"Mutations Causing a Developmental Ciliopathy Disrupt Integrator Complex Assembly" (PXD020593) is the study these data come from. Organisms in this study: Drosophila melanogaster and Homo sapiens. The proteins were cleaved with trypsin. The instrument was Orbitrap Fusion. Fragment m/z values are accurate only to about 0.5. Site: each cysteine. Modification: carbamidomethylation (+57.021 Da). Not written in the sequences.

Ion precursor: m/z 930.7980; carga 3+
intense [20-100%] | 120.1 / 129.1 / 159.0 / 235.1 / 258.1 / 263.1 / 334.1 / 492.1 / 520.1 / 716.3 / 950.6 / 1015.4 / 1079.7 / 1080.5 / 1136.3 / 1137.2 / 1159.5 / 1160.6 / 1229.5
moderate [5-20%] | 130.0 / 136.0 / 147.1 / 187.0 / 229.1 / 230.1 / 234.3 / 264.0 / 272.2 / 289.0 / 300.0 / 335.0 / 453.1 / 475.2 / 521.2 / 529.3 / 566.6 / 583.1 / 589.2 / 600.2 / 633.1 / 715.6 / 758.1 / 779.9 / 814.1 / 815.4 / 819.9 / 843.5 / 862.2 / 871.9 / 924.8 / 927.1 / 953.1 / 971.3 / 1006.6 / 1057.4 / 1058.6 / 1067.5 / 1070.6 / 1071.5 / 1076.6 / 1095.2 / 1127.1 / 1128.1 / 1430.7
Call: N[Deamidated]FAWIEENNIKPFEGPWKEELAK - 0.98
PTMs: deamidation on N1
Elemental formula: C131H188N30O38
Monoisotopic mass: 2789.3701 Da
Explained intensity: 59%
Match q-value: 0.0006
Protein match: Cytokine-like nuclear factor N-PAC (Ndf, Q8T079)
Taxon: Drosophila melanogaster
Observed mass: 2789.372 Da
Order not fixed by the main ion series: N1-F2, N8-I10, P12-E14, G15-K18, E19-A22
Peak labels: {"147.1": "y1", "589.2": "y5", "1057.4": "y9", "529.3": "y9(2+)", "1430.7": "y12", "716.3": "y12(2+)", "779.9": "y13(2+)", "950.6": "y16(2+)", "1015.4": "y17(2+)", "1079.7": "y18(2+)", "1136.3": "y19(2+)", "758.1": "y19(3+)", "1229.5": "y20(2+)", "819.9": "y20(3+)", "263.1": "b2", "334.1": "b3", "520.1": "b4", "633.1": "b5", "129.1": "y1-18", "1070.6": "y18-18(2+)", "235.1": "a2", "924.8": "prec-18(3+)", "120.1": "imm F", "159.0": "imm W", "521.2": "b4 iso1", "1058.6": "y9 iso1"}